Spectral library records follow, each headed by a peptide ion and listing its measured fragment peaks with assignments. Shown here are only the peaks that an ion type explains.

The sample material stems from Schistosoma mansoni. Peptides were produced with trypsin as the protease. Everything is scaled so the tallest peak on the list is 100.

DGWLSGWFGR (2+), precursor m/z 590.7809
86.10 37 L/I immonium
88.04 2 a1
120.08 12 F immonium
158.09 2 y1-NH3
159.09 100 W immonium
173.06 1 b2
175.12 7 y1
201.12 1 int. LS
216.11 2 int. GW-CO
232.14 3 y2
244.11 6 int. GW
331.14 7 a3
341.12 7 b3-H2O
359.13 16 b3
362.18 3 y3-NH3
379.21 3 y3
472.22 2 b4
565.29 4 y4
622.31 31 y5
691.33 2 y6-H2O
709.34 98 y6
804.41 4 y7-H2O
822.43 74 y7
Certainty: confident

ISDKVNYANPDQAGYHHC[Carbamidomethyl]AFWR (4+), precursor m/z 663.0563
183.11 5 b2-H2O
201.12 100 b2
213.09 8 int. PD
298.14 7 b3-H2O
316.15 6 b3
341.15 10 int. PDQ
361.20 5 y2
508.27 6 y3
525.30 7 b5-H2O
543.32 5 b5
579.31 13 y4
657.36 10 b6
739.33 41 y5
792.42 4 a7
802.40 20 b7-H2O
820.42 12 b7
876.39 60 y6
891.45 5 b8
1013.45 34 y7
1233.53 34 y9
1304.58 24 y10
1415.62 50 y11-NH3
1432.64 14 y11
1626.70 13 y13-H2O
1644.71 41 y13
Certainty: confident

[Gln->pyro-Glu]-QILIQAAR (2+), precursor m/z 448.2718
84.04 3 a1
86.10 100 L/I immonium
158.09 2 y1-NH3
175.12 10 y1
197.13 5 a2
199.18 11 int. IL-CO
225.12 2 b2
227.18 1 int. IL
229.13 2 y2-NH3
242.15 3 int. IQ
246.16 4 y2
310.21 2 a3
317.19 17 y3
338.21 6 b3
427.24 6 y4-H2O
428.22 8 y4-NH3
445.25 56 y4
558.34 23 y5
671.42 6 y6
Certainty: confident

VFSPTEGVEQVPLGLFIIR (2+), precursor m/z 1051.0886
171.11 1 int. LG
175.12 7 y1
181.10 2 int. PT-H2O
185.09 1 int. SP
199.11 2 int. PT
219.15 4 a2
235.11 1 int. FS
247.14 3 b2
268.13 2 int. SPT-H2O
286.14 1 int. SPT
310.14 4 int. PTE-H2O
328.15 5 int. PTE
334.18 1 b3
385.17 4 int. PTEG
456.25 2 int. VEQV
484.24 2 int. PTEGV
528.32 2 int. PLGLF
548.36 4 y4
661.44 2 y5
718.46 4 y6
928.60 100 y8
1027.66 17 y9
1138.70 3 y10-NH3
1155.73 22 y10
1284.77 49 y11
1440.86 21 y13
1768.00 7 y16
Certainty: confident

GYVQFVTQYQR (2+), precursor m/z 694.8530
101.07 7 Q immonium
112.09 2 R-NH3 immonium
120.08 4 F immonium
136.08 19 Y immonium
173.13 3 int. VT-CO
175.12 19 y1
183.11 7 int. VT-H2O
193.10 35 a2
200.14 1 int. VQ-CO
201.12 15 int. VT
219.15 2 int. FV-CO
221.09 39 b2
228.13 16 int. VQ
230.11 2 int. TQ
247.14 2 int. FV
276.13 3 int. QF
286.15 4 y2-NH3
292.13 2 int. QY
303.18 5 y2
320.16 9 b3
375.20 6 int. VQF
449.21 5 y3-NH3
466.24 13 y3
577.28 3 b5-H2O
594.30 18 y4
678.32 5 y5-NH3
794.42 64 y6
924.46 2 y7-NH3
941.48 100 y7
1051.53 2 y8-H2O
1052.52 19 y8-NH3
1069.54 54 y8
1168.61 10 y9
Certainty: confident